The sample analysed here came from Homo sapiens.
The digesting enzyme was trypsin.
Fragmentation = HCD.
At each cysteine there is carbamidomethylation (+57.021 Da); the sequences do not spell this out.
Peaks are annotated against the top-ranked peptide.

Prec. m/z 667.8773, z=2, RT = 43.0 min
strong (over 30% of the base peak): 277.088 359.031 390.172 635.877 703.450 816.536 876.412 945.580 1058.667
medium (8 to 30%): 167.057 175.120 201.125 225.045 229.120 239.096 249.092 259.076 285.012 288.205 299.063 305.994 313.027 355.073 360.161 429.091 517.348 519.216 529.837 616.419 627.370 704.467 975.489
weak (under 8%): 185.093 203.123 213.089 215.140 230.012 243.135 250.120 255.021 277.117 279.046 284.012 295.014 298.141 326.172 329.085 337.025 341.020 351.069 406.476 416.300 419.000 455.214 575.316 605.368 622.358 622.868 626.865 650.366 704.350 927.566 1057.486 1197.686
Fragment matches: 175.120: y1; 288.205: y2; 416.300: y3; 517.348: y4; 616.419: y5; 703.450: y6; 816.536: y7; 945.580: y8; 1058.667: y9; 529.837: y9++; 277.088: b2; 390.172: b3; 519.216: b4; 927.566: y8-H2O; 213.089: b2-CH4SO; 259.076: b2-H2O; 326.172: b3-CH4SO; 455.214: b4-CH4SO; 249.092: a2; 635.877: precursor-CH4SO++; 201.125: internal LS; 215.140: internal EL-CO; 243.135: internal EL
Proposed peptides:
1. M[+15.9949]ELELSVTKLR (firm, 99%)
Mods: oxidation on M1
Error: +9.4 ppm
Backbone bonds with an ion: 9 of 10
Measured neutral mass: 1333.740 Da